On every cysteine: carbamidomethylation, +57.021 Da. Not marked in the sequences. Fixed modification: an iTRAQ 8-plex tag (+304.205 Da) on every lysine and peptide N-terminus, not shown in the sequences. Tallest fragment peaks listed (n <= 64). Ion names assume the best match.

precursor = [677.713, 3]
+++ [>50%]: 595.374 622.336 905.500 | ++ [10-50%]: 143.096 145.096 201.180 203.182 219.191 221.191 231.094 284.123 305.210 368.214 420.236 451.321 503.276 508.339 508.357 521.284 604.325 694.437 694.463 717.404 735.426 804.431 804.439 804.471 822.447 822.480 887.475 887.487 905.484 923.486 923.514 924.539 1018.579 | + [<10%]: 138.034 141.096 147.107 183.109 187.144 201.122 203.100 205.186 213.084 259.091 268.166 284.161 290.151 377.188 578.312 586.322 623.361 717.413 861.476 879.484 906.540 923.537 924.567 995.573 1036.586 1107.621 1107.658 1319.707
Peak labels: 451.321 (y1); 508.339 (y2); 595.374 (y3); 694.437 (y4); 924.539 (y6); 995.573 (y7); 420.236 (b1); 521.284 (b2); 622.336 (b3); 735.426 (b4); 822.447 (b5); 923.486 (b6); 1036.586 (b7); 1107.621 (b8); 503.276 (b2-H2O); 604.325 (b3-H2O); 717.404 (b4-H2O); 804.439 (b5-H2O); 905.484 (b6-H2O); 1018.579 (b7-H2O); 1319.707 (b10-H2O); 201.122 (internal-IS)
Suggested sequence: DTTISTLATEVSGK 0.99
Modified residues: only the fixed ones | Calculated monoisotopic mass: 2030.1357 Da | Matched intensity: 53% | Backbone bonds with an ion: 12 of 13 | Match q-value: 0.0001 | Precursor neutral mass: 2030.117 Da | Residues whose order the peaks leave open: T9-E10

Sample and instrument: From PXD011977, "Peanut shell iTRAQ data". The sample was sourced from Arachis hypogaea. Sample conditions: run type: fraction series; material: shell; extract: high-pH reversed-phase peptide fraction; itraq channels: mixed treatment conditions. Proteolytic enzyme: trypsin. Acquired on TripleTOF 5600.